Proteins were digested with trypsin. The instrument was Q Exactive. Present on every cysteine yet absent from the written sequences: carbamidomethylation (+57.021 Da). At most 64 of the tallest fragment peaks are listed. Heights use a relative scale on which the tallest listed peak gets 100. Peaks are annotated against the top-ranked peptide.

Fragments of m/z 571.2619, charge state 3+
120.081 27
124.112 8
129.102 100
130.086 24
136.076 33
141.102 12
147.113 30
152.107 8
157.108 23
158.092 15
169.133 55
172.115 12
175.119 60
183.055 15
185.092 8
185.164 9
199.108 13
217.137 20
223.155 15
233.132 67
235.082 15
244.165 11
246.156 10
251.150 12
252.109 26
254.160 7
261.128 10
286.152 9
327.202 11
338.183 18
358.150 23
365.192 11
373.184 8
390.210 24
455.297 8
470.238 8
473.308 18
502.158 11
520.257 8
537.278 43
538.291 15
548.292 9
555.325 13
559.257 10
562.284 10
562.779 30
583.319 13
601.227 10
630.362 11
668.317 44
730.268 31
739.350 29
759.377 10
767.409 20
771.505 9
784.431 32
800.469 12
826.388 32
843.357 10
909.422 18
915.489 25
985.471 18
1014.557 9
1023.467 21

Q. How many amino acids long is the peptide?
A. 14 residues long.

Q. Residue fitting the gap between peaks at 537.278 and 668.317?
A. Difference 131.039, in line with methionine (M) (residue mass 131.040).

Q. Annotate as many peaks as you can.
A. [(120.08, "Imm-F"), (157.11, "y1-H2O"), (158.09, "y1-NH3"), (175.12, "y1"), (233.13, "a2"), (261.13, "b2"), (286.15, "y2-NH3"), (365.19, "internal-INH"), (373.18, "y3-NH3"), (390.21, "y3"), (520.26, "y4-NH3"), (537.28, "y4"), (668.32, "y5"), (739.35, "b6"), (826.39, "y7"), (909.42, "y8-CH4SO"), (1023.47, "y9-CH4SO")]

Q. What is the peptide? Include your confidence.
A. M[Oxidation]IINHNM[Oxidation]SAMFSQR (prob. 99%)

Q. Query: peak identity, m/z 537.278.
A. The m/z 537.278 peak is y4, meaning the last 4 residues (FSQR), charge 1+.